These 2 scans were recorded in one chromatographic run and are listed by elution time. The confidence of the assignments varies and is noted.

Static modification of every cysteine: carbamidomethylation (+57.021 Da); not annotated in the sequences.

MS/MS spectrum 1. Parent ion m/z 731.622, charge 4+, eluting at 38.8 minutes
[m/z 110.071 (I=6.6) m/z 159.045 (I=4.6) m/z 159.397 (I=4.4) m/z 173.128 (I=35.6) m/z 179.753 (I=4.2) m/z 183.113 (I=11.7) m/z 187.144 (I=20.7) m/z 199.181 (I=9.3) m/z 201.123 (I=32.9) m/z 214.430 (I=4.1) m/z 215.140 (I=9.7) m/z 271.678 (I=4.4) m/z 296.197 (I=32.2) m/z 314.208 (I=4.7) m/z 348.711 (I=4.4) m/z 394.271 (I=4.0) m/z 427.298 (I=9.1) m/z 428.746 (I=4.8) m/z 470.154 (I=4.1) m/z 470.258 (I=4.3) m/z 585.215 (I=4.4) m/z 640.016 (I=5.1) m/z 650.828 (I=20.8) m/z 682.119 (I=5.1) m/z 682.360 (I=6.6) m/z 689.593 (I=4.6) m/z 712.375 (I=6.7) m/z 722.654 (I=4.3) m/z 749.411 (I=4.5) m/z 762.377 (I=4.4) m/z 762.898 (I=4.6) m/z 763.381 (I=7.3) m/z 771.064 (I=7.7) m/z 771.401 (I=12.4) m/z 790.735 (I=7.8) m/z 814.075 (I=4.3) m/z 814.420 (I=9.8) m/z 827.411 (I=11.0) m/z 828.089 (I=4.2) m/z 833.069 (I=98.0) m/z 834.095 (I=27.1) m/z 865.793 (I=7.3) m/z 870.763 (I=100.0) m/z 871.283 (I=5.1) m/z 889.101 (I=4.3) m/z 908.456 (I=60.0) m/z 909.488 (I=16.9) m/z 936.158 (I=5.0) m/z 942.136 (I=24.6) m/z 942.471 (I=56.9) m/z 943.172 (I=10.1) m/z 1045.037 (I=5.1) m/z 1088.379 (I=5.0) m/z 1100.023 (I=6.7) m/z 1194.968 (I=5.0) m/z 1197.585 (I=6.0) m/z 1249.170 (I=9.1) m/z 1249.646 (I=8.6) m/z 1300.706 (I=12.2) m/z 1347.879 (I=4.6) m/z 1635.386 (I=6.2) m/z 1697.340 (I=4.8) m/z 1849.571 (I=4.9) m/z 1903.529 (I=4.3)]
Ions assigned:
* 650.83 = y11++
* 814.08 = y21+++
* 833.07 = y22+++ +G
* 870.76 = y23+++ +L
* 908.46 = y24+++ +I
* 942.14 = y25+++ +T
* 201.12 = b2+ +VT
* 314.21 = b3+ +I
* 427.30 = b4+ +L
* 183.11 = b2-H2O+
* 296.20 = b3-H2O+
* 173.13 = a2+
* 187.14 = int. TI-CO
* 215.14 = int. TI
* 110.07 = Imm-H
* 942.47 = y25+++ 13C
Assignment: VTILGETAERLSESHPDATEDLQRQK, probability 90%

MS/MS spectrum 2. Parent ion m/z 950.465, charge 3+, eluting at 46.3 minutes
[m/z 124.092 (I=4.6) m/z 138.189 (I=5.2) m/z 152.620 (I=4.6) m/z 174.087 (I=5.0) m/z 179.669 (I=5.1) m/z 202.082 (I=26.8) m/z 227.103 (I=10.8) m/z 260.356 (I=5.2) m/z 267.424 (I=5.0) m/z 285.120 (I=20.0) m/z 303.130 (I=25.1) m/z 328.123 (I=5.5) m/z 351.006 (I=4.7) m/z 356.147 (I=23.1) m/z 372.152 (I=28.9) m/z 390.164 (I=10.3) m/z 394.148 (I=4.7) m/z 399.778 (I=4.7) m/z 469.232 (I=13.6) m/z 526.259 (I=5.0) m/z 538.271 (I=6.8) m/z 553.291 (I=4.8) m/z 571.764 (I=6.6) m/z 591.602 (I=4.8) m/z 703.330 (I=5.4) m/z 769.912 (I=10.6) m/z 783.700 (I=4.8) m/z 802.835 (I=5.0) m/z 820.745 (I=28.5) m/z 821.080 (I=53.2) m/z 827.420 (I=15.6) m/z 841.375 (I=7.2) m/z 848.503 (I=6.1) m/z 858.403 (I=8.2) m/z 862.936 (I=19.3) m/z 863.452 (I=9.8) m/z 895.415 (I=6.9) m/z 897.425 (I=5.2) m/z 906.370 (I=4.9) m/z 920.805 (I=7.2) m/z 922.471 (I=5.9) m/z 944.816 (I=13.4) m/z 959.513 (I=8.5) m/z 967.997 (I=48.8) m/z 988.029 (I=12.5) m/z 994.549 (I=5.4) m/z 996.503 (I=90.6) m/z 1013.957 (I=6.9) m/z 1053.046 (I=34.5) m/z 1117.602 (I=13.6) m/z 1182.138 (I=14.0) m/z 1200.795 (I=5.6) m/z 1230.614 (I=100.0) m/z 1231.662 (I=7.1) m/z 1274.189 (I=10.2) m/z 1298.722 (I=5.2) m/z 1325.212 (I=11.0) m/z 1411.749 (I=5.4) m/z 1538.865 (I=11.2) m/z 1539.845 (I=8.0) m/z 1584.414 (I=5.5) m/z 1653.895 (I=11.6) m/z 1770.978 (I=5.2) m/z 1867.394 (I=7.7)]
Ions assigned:
* 994.55 = y9+
* 827.42 = y15++
* 862.94 = y16++ +A
* 968.00 = y18++ +PL
* 996.50 = y19++ +G
* 1053.05 = y20++ +L
* 1230.61 = y23++ +PEE
* 202.08 = b2+ +SN
* 303.13 = b3+ +T
* 390.16 = b4+ +S
* 285.12 = b3-H2O+
* 372.15 = b4-H2O+
* 174.09 = a2+
* 227.10 = int. PE
* 356.15 = int. PEE
* 469.23 = int. PEEL
Assignment: SNTSPEELGPLAN[Deamidated]QLTSDYGRLASEAK, probability 60% or SNTSPEELGPLANQ[Deamidated]LTSDYGRLASEAK, probability 30%
Same sequence; the site is what is uncertain.

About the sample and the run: The specimen is from Homo sapiens. enzyme=trypsin. MS/MS fragmentation: HCD.